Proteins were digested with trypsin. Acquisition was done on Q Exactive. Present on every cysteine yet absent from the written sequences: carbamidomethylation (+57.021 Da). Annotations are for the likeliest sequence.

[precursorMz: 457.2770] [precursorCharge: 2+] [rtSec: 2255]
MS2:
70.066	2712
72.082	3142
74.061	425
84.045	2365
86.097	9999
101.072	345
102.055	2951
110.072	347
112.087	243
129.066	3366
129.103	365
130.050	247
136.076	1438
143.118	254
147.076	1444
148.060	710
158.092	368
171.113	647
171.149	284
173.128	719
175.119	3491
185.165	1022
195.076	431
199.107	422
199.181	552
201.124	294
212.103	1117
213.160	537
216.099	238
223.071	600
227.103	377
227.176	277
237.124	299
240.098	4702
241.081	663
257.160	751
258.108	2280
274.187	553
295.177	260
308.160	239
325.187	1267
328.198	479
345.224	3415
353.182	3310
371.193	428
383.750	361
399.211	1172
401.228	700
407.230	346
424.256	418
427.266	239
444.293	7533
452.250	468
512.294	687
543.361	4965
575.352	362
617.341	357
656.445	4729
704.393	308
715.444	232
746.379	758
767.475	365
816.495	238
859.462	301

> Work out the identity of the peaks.
175.119,y1
274.187,y2
345.224,y3
444.293,y4
543.361,y5
656.445,y6
258.108,b2
371.193,b3
158.092,y1-NH3
257.160,y2-NH3
328.198,y3-NH3
427.266,y4-NH3
767.475,y7-NH3
240.098,b2-H2O
241.081,b2-NH3
353.182,b3-H2O
452.250,b4-H2O
102.055,a1
143.118,internal-VA-CO
171.113,internal-VA
185.165,internal-LV-CO
213.160,internal-LV
72.082,Imm-V
84.045,Imm-E-H2O
86.097,Imm-L/I
101.072,Imm-Q
112.087,Imm-R-NH3

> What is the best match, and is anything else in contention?
#1 EQLVVAVR: 0.99

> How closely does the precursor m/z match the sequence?
Referenced to the computed m/z of 457.2769, the error is +0.2 ppm.

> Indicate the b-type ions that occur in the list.
b2 and b3.